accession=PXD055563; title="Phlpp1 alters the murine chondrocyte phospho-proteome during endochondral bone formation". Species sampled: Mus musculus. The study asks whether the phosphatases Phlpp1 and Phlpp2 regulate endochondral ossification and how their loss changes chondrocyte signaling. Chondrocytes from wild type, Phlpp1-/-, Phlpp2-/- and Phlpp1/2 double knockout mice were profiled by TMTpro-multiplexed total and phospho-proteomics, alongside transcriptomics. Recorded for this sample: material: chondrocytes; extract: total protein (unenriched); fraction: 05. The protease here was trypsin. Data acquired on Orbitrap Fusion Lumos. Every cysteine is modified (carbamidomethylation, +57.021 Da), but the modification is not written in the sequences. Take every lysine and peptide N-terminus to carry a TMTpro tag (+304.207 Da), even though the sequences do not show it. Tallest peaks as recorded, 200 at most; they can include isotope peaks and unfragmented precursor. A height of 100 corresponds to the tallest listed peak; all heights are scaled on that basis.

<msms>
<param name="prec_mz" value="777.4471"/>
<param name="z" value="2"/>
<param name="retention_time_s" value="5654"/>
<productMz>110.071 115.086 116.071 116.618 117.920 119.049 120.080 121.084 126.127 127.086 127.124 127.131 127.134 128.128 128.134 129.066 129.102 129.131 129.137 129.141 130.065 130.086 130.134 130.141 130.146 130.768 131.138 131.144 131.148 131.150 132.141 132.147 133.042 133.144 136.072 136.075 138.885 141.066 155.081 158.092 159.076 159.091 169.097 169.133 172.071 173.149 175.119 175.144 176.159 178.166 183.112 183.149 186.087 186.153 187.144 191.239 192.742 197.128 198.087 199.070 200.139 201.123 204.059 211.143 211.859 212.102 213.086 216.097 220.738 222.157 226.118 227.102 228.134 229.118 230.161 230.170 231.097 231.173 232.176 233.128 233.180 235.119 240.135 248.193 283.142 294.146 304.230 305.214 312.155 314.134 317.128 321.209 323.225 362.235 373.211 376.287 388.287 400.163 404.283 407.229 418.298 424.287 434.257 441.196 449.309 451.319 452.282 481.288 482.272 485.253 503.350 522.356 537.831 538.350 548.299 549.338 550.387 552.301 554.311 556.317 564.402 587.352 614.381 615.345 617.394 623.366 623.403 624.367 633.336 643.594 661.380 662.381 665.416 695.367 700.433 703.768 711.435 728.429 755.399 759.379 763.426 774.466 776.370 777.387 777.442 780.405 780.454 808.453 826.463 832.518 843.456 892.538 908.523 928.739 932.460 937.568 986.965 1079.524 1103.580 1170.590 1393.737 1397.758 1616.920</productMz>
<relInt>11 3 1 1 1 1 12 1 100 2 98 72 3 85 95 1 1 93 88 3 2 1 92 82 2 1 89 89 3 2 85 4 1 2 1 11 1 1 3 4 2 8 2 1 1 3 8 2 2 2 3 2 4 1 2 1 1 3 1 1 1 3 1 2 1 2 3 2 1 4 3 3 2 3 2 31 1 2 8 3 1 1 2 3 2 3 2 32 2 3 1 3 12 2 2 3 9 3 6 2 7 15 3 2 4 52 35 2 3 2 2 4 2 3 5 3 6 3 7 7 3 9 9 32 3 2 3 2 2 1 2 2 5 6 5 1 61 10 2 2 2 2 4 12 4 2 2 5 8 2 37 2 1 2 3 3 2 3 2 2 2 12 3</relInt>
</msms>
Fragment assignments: {"451.319": "y1 +K", "614.381": "y2 +Y", "711.435": "y3 +P", "826.463": "y4 +D", "452.282": "b1 +F", "615.345": "b2 +Y", "728.429": "b3 +I", "843.456": "b4 +D", "1103.580": "b6 +PY", "808.453": "y4-18", "424.287": "a1", "587.352": "a2", "700.433": "a3", "777.442": "p(2+)", "201.123": "int ID-28", "213.086": "int DP", "229.118": "int ID", "120.080": "F immonium", "136.075": "Y immonium", "305.214": "whole tag", "126.127": "tag reporter", "127.124": "tag reporter", "127.131": "tag reporter", "127.134": "tag reporter", "128.128": "tag reporter", "128.134": "tag reporter", "129.131": "tag reporter", "129.137": "tag reporter", "129.141": "tag reporter", "130.134": "tag reporter", "130.141": "tag reporter", "130.146": "tag reporter", "131.138": "tag reporter", "131.144": "tag reporter", "131.148": "tag reporter", "131.150": "tag reporter", "132.141": "tag reporter", "132.147": "tag reporter", "133.144": "tag reporter", "121.084": "F immonium isotope"}
Peptide call: FYIDPYK (very strong, 99%)
PTMs: only the fixed ones | Molecular formula: C64[13C]14H114N10[15N]4O18 | Precursor error: +0.6 ppm | From protein: H/ACA ribonucleoprotein complex subunit 1 (Gar1, Q9CY66) | Location: 155-161 | Protein's organism: Mus musculus | Precursor neutral mass: 1552.880 Da